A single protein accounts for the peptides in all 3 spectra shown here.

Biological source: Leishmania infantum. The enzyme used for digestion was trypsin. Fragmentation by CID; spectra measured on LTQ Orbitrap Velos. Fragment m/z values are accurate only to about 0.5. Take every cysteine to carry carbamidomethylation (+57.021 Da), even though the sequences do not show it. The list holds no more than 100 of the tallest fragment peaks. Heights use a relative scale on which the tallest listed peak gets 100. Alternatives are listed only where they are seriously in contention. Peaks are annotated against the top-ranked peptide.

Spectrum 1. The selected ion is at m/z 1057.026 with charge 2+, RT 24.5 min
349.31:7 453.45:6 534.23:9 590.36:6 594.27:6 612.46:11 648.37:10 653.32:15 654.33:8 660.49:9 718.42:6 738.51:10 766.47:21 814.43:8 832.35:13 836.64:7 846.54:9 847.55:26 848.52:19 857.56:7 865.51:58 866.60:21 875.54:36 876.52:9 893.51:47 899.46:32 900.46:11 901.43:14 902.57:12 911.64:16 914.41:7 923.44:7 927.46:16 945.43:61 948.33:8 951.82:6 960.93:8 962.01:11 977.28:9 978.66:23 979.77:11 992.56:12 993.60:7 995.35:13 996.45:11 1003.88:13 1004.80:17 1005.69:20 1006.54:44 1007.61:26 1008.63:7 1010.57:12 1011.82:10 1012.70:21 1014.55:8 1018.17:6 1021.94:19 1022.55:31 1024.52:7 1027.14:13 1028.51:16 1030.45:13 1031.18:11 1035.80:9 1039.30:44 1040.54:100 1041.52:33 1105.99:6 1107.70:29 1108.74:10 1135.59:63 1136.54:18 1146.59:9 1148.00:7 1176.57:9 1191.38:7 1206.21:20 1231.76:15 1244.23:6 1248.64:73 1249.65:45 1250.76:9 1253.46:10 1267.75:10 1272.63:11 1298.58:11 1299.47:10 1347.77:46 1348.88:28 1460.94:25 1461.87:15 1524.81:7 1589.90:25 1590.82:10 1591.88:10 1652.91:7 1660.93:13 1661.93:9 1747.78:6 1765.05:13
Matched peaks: 349.31 y3 +SSR | 590.36 y5 +QL | 718.42 y6 +Q | 846.54 y7 +Q | 1006.54 y8 +C | 1135.59 y9 +E | 1248.64 y10 +L | 1347.77 y11 +V | 1460.94 y12 +L | 1589.90 y13 +E | 1660.93 y14 +A | 899.46 y15^2 +H | 453.45 b4 | 653.32 b6 +AE | 766.47 b7 +L | 865.51 b8 +V | 978.66 b9 +L | 1107.70 b10 +E | 1267.75 b11 +C | 1765.05 b15 | 847.55 b8-H2O | 1747.78 b15-NH3 | 738.51 a7 | 654.33 b6 13C | 866.60 b8 13C | 979.77 b9 13C | 1007.61 y8 13C | 1108.74 b10 13C | 1136.54 y9 13C | 1249.65 y10 13C | 1348.88 y11 13C | 1461.87 y12 13C | 1590.82 y13 13C | 1661.93 y14 13C
Putative peptide: SLDHAELVLECQQQLSSR
Estimated probability: 0.99

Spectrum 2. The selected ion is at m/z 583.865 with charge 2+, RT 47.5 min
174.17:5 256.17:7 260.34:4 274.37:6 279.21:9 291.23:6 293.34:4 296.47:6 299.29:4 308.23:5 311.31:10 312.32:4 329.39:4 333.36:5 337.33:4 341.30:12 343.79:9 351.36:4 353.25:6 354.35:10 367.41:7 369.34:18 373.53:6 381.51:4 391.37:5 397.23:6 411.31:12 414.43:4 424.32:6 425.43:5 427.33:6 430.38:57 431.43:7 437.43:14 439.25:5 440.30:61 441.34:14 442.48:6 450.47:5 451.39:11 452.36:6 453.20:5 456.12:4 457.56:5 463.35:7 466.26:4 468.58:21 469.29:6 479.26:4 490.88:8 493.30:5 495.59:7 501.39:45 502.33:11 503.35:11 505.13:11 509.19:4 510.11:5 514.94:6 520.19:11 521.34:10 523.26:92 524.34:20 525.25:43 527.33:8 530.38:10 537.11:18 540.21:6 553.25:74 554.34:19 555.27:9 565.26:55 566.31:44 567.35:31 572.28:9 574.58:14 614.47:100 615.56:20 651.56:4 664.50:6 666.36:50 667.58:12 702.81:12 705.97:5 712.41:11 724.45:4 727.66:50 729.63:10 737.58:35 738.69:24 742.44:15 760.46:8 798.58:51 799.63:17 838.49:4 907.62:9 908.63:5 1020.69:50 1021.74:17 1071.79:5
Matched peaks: 260.34 y2 +IK | 430.38 y4 +GL | 501.39 y5 +A | 614.47 y6 +L | 727.66 y7 +L | 798.58 y8 +A | 256.17 b3 +[Gln->pyro-Glu]-QSG | 369.34 b4 +I | 440.30 b5 +A | 553.25 b6 +L | 666.36 b7 +L | 737.58 b8 +A | 907.62 b10 +GL | 1020.69 b11 +I | 351.36 b4-H2O | 341.30 a4 | 431.43 y4 13C | 441.34 b5 13C | 502.33 y5 13C | 554.34 b6 13C | 615.56 y6 13C | 799.63 y8 13C | 908.63 b10 13C | 1021.74 b11 13C
Putative peptide: [Gln->pyro-Glu]-QSGIALLAGLIK
Estimated probability: 0.99

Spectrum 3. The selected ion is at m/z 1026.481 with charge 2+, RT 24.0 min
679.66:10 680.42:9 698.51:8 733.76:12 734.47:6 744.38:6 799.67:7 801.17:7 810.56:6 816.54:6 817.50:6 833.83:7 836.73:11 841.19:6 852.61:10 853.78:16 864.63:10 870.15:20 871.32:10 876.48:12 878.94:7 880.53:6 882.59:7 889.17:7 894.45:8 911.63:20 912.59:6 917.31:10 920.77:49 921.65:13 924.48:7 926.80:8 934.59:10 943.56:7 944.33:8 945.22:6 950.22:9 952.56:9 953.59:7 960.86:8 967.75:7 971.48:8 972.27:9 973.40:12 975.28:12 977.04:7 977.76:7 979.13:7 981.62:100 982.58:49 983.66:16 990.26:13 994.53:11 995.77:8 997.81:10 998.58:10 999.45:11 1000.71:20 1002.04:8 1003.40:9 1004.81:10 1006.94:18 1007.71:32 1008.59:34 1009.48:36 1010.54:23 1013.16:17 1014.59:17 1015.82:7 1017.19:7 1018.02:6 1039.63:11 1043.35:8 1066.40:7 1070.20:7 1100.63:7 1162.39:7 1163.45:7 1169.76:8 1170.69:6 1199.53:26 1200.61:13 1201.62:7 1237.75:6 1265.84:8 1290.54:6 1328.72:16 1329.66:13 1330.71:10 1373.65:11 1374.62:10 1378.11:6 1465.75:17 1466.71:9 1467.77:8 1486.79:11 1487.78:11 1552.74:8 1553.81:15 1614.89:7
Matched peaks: 679.66 y6 | 952.56 y9 +SGE | 1039.63 y10 +S | 1199.53 y11 +C | 1328.72 y12 +E | 1465.75 y13 +H | 1552.74 y14 +S | 870.15 y15^2 +W | 920.77 y16^2 +T | 977.04 y17^2 +L | 1100.63 b9 | 1373.65 b12 +SGE | 1486.79 b13 +L | 1614.89 b14 +Q | 934.59 y9-H2O | 1200.61 y11 13C | 1329.66 y12 13C | 1374.62 b12 13C | 1466.71 y13 13C | 1487.78 b13 13C
Putative peptide: VLTWSHECSSGELQGSFK
Estimated probability: 0.99

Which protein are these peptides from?
Cullin-like_protein-like_protein (LINF_240029100, A0A6L0XQK8).

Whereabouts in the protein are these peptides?
QSGIALLAGLIK (300-311), VLTWSHECSSGELQGSFK (551-568), SLDHAELVLECQQQLSSR (692-709).

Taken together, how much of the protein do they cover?
48 of 744 residues (6%).